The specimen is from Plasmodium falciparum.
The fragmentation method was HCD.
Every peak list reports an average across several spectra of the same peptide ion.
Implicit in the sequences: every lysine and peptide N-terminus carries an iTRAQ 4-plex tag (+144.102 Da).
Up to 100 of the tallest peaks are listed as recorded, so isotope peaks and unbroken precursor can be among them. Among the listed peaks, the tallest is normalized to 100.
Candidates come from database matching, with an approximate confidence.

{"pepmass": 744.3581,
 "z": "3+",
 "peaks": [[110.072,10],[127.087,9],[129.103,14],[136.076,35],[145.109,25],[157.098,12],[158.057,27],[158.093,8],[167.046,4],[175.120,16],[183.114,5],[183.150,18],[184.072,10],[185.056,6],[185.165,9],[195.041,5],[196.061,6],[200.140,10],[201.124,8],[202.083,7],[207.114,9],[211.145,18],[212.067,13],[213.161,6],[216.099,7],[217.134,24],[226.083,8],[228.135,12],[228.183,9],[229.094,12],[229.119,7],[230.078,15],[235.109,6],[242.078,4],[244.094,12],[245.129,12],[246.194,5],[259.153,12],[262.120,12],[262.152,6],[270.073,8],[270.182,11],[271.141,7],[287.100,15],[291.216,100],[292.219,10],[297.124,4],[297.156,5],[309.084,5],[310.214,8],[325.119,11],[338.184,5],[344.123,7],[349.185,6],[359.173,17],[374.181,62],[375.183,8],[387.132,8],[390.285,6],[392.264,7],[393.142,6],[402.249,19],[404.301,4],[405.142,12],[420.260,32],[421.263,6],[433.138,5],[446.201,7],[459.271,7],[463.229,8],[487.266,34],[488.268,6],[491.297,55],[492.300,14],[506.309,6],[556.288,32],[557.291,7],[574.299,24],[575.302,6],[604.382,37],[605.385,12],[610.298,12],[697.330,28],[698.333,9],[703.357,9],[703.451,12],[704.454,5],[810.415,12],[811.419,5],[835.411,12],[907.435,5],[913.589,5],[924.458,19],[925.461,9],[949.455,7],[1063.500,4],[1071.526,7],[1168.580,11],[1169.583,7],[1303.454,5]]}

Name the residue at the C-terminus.
Arginine (R).

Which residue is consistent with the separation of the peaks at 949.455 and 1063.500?
The distance between the peaks is 114.045, which fits the residue mass of asparagine (N), 114.043.

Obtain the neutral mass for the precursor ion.
In daltons, 2230.052, from (m/z − 1.00728) × 3.

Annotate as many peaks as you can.
145.109: whole tag, 158.093: y1-NH3, 175.120: y1, 245.129: y2-NH3, 259.153: b1, 262.152: y2, 349.185: y3, 359.173: NPF internal, 374.181: b2, 375.183: b2 13C, 446.201: y4-NH3, 459.271: a3, 463.229: y4, 487.266: b3, 488.268: b3 13C, 556.288: b4-H2O, 557.291: b4-H2O 13C, 574.299: b4, 575.302: b4 13C, 610.298: y5, 697.330: y6, 698.333: y6 13C, 703.357: b5-H2O, 810.415: y7, 811.419: y7 13C, 835.411: b6, 907.435: y8-NH3, 924.458: y8, 925.461: y8 13C, 949.455: b7, 1063.500: b8, 1071.526: y9, 1168.580: y10, 1169.583: y10 13C

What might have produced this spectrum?
* NDLSFNNNPFNLSFNSSR: confident, 99%

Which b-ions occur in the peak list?
b1, b2, b3, b4, b6, b7 and b8.